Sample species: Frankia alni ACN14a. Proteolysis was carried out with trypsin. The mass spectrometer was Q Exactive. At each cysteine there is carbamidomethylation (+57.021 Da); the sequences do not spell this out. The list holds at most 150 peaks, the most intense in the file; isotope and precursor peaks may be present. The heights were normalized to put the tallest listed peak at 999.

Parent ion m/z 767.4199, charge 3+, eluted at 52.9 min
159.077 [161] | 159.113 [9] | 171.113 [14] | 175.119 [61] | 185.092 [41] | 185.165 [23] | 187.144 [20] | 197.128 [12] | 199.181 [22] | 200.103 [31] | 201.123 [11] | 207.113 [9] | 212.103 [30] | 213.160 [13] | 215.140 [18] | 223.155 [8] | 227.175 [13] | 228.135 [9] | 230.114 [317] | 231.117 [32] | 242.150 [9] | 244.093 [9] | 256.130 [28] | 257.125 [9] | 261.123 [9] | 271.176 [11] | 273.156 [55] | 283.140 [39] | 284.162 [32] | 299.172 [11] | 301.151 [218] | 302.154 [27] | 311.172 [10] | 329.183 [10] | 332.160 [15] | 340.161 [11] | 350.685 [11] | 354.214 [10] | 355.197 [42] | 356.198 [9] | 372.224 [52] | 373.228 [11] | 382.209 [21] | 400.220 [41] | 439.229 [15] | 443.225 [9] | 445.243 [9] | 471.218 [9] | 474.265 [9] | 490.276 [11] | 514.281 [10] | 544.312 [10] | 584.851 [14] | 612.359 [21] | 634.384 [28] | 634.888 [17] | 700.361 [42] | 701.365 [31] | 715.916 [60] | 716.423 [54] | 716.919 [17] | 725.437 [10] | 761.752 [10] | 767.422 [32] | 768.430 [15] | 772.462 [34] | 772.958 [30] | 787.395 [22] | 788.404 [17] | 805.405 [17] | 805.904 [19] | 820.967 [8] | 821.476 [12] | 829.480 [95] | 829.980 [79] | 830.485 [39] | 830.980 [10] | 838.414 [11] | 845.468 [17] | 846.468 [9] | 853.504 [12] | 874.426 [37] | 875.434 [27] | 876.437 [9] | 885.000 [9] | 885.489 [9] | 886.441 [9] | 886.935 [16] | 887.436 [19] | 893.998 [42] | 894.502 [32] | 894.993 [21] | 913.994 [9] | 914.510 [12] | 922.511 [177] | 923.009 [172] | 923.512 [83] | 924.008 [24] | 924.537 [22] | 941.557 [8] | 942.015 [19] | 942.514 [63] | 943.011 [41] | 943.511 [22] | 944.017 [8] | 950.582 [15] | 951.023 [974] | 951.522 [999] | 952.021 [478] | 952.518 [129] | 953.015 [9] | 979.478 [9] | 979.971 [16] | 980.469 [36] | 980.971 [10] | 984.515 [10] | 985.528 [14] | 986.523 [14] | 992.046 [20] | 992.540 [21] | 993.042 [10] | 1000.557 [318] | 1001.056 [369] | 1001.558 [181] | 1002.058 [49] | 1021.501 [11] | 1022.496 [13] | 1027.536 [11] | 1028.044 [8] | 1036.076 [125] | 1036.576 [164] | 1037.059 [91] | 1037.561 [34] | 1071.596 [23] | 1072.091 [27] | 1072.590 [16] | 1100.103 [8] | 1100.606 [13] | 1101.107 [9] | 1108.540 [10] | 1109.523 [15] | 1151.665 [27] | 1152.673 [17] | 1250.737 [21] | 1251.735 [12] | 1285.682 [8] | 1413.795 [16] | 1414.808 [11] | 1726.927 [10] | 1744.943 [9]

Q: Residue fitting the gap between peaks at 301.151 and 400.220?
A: The difference is 99.069, which corresponds to valine (V), residue mass 99.068.

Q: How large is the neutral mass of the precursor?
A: 2299.238 Da. Working: subtract the proton mass 1.00728 from the m/z, then multiply by 3.

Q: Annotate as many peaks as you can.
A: 175.119 -> y1 +R | 941.557 -> y8 | 584.851 -> y10++ +NL | 634.384 -> y11++ +V | 715.916 -> y12++ +Y | 772.462 -> y13++ +L | 829.480 -> y14++ +N | 893.998 -> y15++ +E | 922.511 -> y16++ +G | 951.023 -> y17++ +G | 1000.557 -> y18++ +V | 1036.076 -> y19++ +A | 1071.596 -> y20++ +A | 1100.103 -> y21++ +G | 159.077 -> b2 +TG | 230.114 -> b3 +A | 301.151 -> b4 +A | 400.220 -> b5 +V | 612.359 -> y5-NH3 | 725.437 -> y6-NH3 | 853.504 -> y7-NH3 | 924.537 -> y8-NH3 | 1151.665 -> y10-NH3 | 1250.737 -> y11-NH3 | 1413.795 -> y12-NH3 | 820.967 -> y14-NH3++ | 885.000 -> y15-H2O++ | 885.489 -> y15-NH3++ | 913.994 -> y16-NH3++ | 942.015 -> y17-H2O++ | 942.514 -> y17-NH3++ | 992.046 -> y18-NH3++ | 212.103 -> b3-H2O | 283.140 -> b4-H2O | 382.209 -> b5-H2O | 439.229 -> b6-H2O | 273.156 -> a4 | 372.224 -> a5 | 761.752 -> precursor-NH3+++ | 767.422 -> precursor+++ | 171.113 -> internal AV | 200.103 -> internal AQ | 228.135 -> internal NL | 242.150 -> internal QI | 244.093 -> internal EN | 299.172 -> internal NLA | 231.117 -> b3 isotope | 302.154 -> b4 isotope | 373.228 -> a5 isotope | 634.888 -> y11++ isotope | 716.423 -> y12++ isotope | 716.919 -> y12++ 2nd isotope | 772.958 -> y13++ isotope | 821.476 -> y14-NH3++ isotope | 829.980 -> y14++ isotope | 830.485 -> y14++ 2nd isotope | 830.980 -> y14++ 3rd isotope | 894.502 -> y15++ isotope | 923.009 -> y16++ isotope | 923.512 -> y16++ 2nd isotope | 924.008 -> y16++ 3rd isotope | 943.011 -> y17-NH3++ isotope | 943.511 -> y17-NH3++ 2nd isotope | 944.017 -> y17-NH3++ 3rd isotope | 951.522 -> y17++ isotope | 952.021 -> y17++ 2nd isotope | 952.518 -> y17++ 3rd isotope | 992.540 -> y18-NH3++ isotope | 993.042 -> y18-NH3++ 2nd isotope | 1001.056 -> y18++ isotope | 1001.558 -> y18++ 2nd isotope | 1002.058 -> y18++ 3rd isotope | 1036.576 -> y19++ isotope | 1072.091 -> y20++ isotope | 1072.590 -> y20++ 2nd isotope | 1100.606 -> y21++ isotope | 1101.107 -> y21++ 2nd isotope | 1152.673 -> y10-NH3 isotope | 1251.735 -> y11-NH3 isotope | 1414.808 -> y12-NH3 isotope

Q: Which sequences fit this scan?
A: TGAAVGGENLYVNLAQIGQIRR
P(correct): 99%
Also possible: nothing close

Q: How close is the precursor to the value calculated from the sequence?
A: Theoretical m/z = 767.4205, thus error = -0.8 ppm.

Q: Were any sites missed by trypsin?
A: Yes, 1: after R21.